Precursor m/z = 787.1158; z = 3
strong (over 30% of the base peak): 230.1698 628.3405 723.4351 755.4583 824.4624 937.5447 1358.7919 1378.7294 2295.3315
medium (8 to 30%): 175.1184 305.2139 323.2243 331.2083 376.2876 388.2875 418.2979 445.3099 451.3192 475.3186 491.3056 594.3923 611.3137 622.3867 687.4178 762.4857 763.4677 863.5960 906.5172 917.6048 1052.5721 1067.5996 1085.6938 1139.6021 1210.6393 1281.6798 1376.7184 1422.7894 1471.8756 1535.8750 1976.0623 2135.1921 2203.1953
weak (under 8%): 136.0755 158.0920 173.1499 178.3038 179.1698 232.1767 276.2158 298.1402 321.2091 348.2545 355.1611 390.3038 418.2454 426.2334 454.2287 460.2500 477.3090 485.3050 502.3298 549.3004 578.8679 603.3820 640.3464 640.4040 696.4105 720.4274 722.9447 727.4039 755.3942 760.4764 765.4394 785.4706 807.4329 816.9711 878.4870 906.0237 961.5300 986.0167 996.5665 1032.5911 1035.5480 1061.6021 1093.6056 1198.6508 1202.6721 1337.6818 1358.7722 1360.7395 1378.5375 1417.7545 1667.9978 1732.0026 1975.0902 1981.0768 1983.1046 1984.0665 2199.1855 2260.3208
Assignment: (tmtpro)-PM(ox)K(tmtpro)PAASDLPVPAEGVR 0.80; or (tmtpro)-P(ox)MK(tmtpro)PAASDLPVPAEGVR 0.20
Localization is not certain.
Precursor neutral mass: 2358.326 Da
Peak labels (first sequence): y1-NH3 at 158.0920 | y1 at 175.1184 | int. PAE at 298.1402 | whole tag at 305.2139 | y3 at 331.2083 | int. PAEG at 355.1611 | int. PAEGV at 454.2287 | y4 at 460.2500 | b2-CH4SO at 485.3050 | b3++ at 491.3056 | b2 at 549.3004 | y6-NH3 at 611.3137 | y6 at 628.3405 | y7 at 727.4039 | y8-NH3 at 807.4329 | b10++ at 816.9711 | y8 at 824.4624 | y15++ at 906.0237 | b12-NH3++ at 906.5172 | b3-CH4SO at 917.6048 | y9 at 937.5447 | y10-NH3 at 1035.5480 | y10 at 1052.5721 | b5-CH4SO at 1085.6938 | y11 at 1139.6021 | y12 at 1210.6393 | y13 at 1281.6798 | b8-CH4SO at 1358.7919 | y14 at 1378.7294 | b8 at 1422.7894 | b9-CH4SO at 1471.8756 | b9 at 1535.8750 | b11-CH4SO at 1667.9978 | b11 at 1732.0026

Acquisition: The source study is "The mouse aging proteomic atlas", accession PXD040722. Origin (species): Mus musculus. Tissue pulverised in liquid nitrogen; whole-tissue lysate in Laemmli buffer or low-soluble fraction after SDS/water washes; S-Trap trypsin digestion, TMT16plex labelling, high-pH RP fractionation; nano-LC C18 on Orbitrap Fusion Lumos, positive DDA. Experimental condition: strain: C57BL/6J; genotype: wild type; mixed in run: ages 6, 15, 24 and 30 months. The digesting enzyme was trypsin. Acquisition was done on Orbitrap Fusion Lumos.